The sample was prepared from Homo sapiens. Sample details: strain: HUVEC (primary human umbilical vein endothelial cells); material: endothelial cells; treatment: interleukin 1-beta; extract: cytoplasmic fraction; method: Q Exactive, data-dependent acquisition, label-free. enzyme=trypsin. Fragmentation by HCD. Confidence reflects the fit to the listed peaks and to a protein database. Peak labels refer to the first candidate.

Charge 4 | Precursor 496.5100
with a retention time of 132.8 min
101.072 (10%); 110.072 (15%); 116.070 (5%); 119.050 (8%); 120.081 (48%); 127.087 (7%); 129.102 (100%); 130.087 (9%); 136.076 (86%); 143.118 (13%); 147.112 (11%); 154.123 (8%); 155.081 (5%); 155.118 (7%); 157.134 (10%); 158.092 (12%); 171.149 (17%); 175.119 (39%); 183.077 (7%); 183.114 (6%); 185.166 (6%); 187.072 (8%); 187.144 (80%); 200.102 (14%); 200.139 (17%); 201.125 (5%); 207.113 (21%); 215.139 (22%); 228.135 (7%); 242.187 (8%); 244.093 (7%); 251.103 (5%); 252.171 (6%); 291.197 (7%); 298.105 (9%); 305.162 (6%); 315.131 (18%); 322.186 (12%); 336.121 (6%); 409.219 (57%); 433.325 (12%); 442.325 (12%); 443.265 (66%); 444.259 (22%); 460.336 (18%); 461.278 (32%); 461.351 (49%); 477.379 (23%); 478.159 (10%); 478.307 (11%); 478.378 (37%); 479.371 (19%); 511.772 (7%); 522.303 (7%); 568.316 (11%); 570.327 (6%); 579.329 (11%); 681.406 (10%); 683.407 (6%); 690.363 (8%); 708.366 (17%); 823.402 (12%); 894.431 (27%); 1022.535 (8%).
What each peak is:
immonium Q 101.07
immonium F 120.08
immonium Y 136.08
y1-NH3 158.09
y1 175.12
a2 187.14
b2 215.14
y2-NH3 305.16
internal-AQD 315.13
y2 322.19
internal-DYG 336.12
y3 409.22
y9²⁺ 511.77
y4 522.30
y10²⁺ 568.32
y5 579.33
y6-H2O 690.36
y6 708.37
y7 823.40
y8 894.43
y9 1022.54
Putative peptide: TIAQDYGVLKADEGISFR
Assignment confidence: 0.99
PTMs: none | Monoisotopic mass: 1982.0109 Da | Precursor error: -0.0 ppm | Intensity explained: 43% | Protein match: Peroxiredoxin-1 (PRDX1, Q06830) | Position in protein: 111-128 | Protein's organism: Homo sapiens | Neutral mass: 1982.011 Da | Order not shown by the fragments: T1-I2, A3-V8